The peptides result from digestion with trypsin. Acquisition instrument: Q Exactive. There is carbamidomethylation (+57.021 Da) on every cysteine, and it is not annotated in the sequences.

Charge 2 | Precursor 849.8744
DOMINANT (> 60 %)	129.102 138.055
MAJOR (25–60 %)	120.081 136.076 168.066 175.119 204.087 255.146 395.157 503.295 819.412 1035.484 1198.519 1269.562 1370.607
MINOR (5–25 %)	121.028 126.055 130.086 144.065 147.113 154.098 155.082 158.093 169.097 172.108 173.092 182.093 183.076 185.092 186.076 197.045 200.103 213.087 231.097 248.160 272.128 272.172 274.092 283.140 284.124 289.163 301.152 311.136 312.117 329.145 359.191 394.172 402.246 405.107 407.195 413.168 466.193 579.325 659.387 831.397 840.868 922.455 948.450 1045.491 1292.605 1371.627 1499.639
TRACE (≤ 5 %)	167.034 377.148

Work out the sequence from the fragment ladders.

With a charge of 2+, the precursor at m/z 849.8744 amounts to 1697.734 Da as a neutral molecule.

The y ions, taken from the C-terminus, build up from water plus a proton (19.018):
y1 175.119: +156.101 = R
y2 289.163: +114.044 = N
y3 402.246: +113.083 = L/I
y4 503.295: +101.049 = T
y? 659.387: +156.092 = maybe R, or G + V; order not shown
y? 819.412: +160.025 = C(+57.02)
y? 948.450: +129.038 = E
y? 1035.484: +87.034 = S
y? 1198.519: +163.035 = M(+31.99)
y? 1269.562: +71.043 = A
y? 1370.607: +101.045 = T
y? 1499.639: +129.032 = E
MH+ minus the last y ion: 199.10 = maybe A + Q; order not shown

b series from the N-terminal end, starting value H+ (1.007):
b2 200.103: +199.096 = maybe A + Q; order not shown
b3 329.145: +129.042 = E

Reading, N- to C-terminus: {199.096}ETAM(+31.99)SEC{156.092}TLNR (unresolved stretches are given as masses). L is written for L/I.

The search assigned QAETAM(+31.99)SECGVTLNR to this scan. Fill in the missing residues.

Gap 199.096 -> QA (199.096)
Gap 156.092 -> GV (156.090)
Calculated mass 1697.735 Da; observed 1697.734 Da.

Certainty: fairly confident
Matched peaks: 175.119 (y1+) | 289.163 (y2+) | 402.246 (y3+) | 503.295 (y4+) | 659.387 (y6+) | 819.412 (y7+) | 948.450 (y8+) | 1035.484 (y9+) | 1198.519 (y10+) | 1269.562 (y11+) | 1370.607 (y12+) | 1499.639 (y13+) | 200.103 (b2+) | 329.145 (b3+) | 158.093 (y1-NH3+) | 182.093 (b2-H2O+) | 183.076 (b2-NH3+) | 311.136 (b3-H2O+) | 312.117 (b3-NH3+) | 413.168 (b4-NH3+) | 172.108 (a2+) | 301.152 (a3+) | 840.868 (precursor-H2O++) | 155.082 (int. TA-H2O) | 173.092 (int. TA) | 213.087 (int. ET-H2O) | 231.097 (int. ET)